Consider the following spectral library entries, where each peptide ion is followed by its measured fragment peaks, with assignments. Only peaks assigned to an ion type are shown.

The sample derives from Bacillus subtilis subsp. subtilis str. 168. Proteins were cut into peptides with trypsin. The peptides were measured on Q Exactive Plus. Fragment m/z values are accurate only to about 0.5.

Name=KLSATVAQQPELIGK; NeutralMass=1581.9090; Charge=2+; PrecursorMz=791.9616
MZ	Abundance	Annotation
242.09	7	b2
317.25	12	y3
430.31	12	y4
483.34	5	b5-18
501.36	6	b5
582.41	14	b6-18
600.38	28	b6
633.83	7	b12^2
638.50	7	y6-18
653.38	7	b7-18
656.47	70	y6
657.53	20	y6+i
671.45	13	b7
672.41	7	b7+i
766.50	6	y7-18
895.60	17	y8-17
896.69	8	y8-17+i
909.50	16	b9-18
910.59	19	b9-17
912.55	17	y8
927.52	42	b9
928.57	19	b9+i
983.54	100	y9
984.62	40	y9+i
1082.60	36	y10
1083.63	15	y10+i
1153.57	12	b11
1154.55	11	b11+i
1183.57	28	y11
1184.60	14	y11+i
1249.63	5	b12-17
1266.74	24	b12
1267.77	12	b12+i
1341.67	37	y13
1342.68	22	y13+i
1361.85	8	b13-18
1379.84	38	b13
1380.71	30	b13+i
1454.70	18	y14
1455.72	9	y14+i
Chance of being right: 0.99

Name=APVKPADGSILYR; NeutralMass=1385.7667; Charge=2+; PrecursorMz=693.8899
MZ	Abundance	Annotation
250.15	3	b3-18
268.27	5	b3
396.39	5	b4
551.46	3	y10-18^2
560.38	19	y10^2
658.62	6	y12^2
661.51	4	b7-18
662.53	2	b7-18+i
708.40	14	y6
709.47	4	y6+i
894.49	5	y8
895.53	1	y8+i
973.49	3	y9-18
991.56	100	y9
992.58	32	y9+i
1119.61	5	y10
1120.62	4	y10+i
1218.77	2	y11
1219.82	1	y11+i
Chance of being right: 0.99

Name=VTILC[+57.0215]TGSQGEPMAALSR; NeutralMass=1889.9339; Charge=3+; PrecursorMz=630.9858
MZ	Abundance	Annotation
262.16	6	y2
373.45	68	y7^2 or b7^2
375.31	9	y3
446.34	23	y4
466.27	5	y9^2
481.10	5	b9^2
517.48	26	y5
530.36	9	y10^2
564.78	27	b11-18^2 or y11-18^2
569.27	12	b5-18
573.83	34	y11^2 or b11^2
587.28	28	b5
648.52	12	y6
653.15	13	y13^2
670.40	6	b6-18
687.89	9	b13^2
723.25	15	b14^2
745.47	100	y7 or b7
758.91	16	b15^2
846.21	7	y16^2
859.34	10	b17^2
1017.50	4	b10
1146.47	41	y11 or b11
Chance of being right: 0.99

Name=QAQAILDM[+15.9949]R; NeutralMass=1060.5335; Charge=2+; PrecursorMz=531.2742
MZ	Abundance	Annotation
175.03	3	y1
200.12	2	b2
310.19	6	b3-18
311.04	13	b3-17
322.16	45	y2
328.20	4	b3
431.64	3	y7^2
437.22	31	y3
467.19	11	y8^2
494.40	10	b5-18
550.28	100	y4
551.33	13	y4+i
607.44	5	b6-18
608.25	6	b6-17
609.18	3	b6-17+i
663.31	29	y5
664.46	5	y5+i
722.39	43	b7-18
734.33	23	y6
735.38	3	y6+i
862.45	16	y7
863.52	3	y7+i
Chance of being right: 0.99

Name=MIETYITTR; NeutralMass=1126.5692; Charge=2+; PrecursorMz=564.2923
MZ	Abundance	Annotation
217.10	23	a2
245.02	21	b2
276.22	6	y2
374.13	8	b3
377.26	22	y3
378.32	1	y3+i
475.28	7	b4
490.32	40	y4
610.32	3	a5
620.19	12	b5-18
653.48	27	y5
733.25	5	b6-18
736.49	2	y6-18
751.27	9	b6
754.42	34	y6
755.58	2	y6+i
834.35	2	b7-18
852.34	3	b7
865.51	27	y7-18
883.57	100	y7
884.59	10	y7+i
978.66	3	y8-18
996.66	7	y8
Chance of being right: 0.99

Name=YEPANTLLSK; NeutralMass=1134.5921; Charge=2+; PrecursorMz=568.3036
MZ	Abundance	Annotation
234.19	1	y2
265.10	17	a2
293.05	27	b2
347.31	1	y3
422.34	64	y8^2
675.27	4	y6
746.50	2	y7
843.46	100	y8
844.53	10	y8+i
Chance of being right: 0.99